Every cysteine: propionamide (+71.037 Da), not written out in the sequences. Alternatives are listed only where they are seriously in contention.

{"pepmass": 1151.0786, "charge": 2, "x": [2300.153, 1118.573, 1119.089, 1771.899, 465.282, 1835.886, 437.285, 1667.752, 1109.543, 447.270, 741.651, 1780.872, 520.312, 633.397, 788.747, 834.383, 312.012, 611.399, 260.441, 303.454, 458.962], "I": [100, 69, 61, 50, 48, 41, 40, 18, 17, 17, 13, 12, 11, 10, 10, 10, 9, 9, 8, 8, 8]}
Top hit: IITHPN[+0.9840]FNGNTLDNDIM[+15.9949]LIK via the M+1 peak (low, 55%)
Precursor neutral mass: 2300.143 Da (M+1 peak)
Annotated peaks: 437.285 is a_4 | 447.270 is b_4-H2O | 465.282 is b_4 | 520.312 is y_4 | 633.397 is y_5 | 834.383 is b_15++ | 1109.543 is b_10 | 1667.752 is b_15 | 1780.872 is b_16 | 1835.886 is y_16 | 2300.153 is precursor

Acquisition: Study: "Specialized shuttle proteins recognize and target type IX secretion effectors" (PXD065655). Source species: Flavobacterium johnsoniae. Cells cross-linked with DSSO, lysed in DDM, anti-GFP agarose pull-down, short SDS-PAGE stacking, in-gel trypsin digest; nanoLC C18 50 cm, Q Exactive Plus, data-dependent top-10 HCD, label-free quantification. Sample conditions: strain: CJ1827 (streptomycin-resistant derivative of ATCC 17061); material: cell lysate; medium: Casitone Yeast Extract (CYE); extract: anti-GFP co-immunoprecipitation after DSSO cross-linking. Proteolysis: trypsin. Acquired on Q Exactive Plus. The software merged each recognised isotope cluster into one peak at charge 1.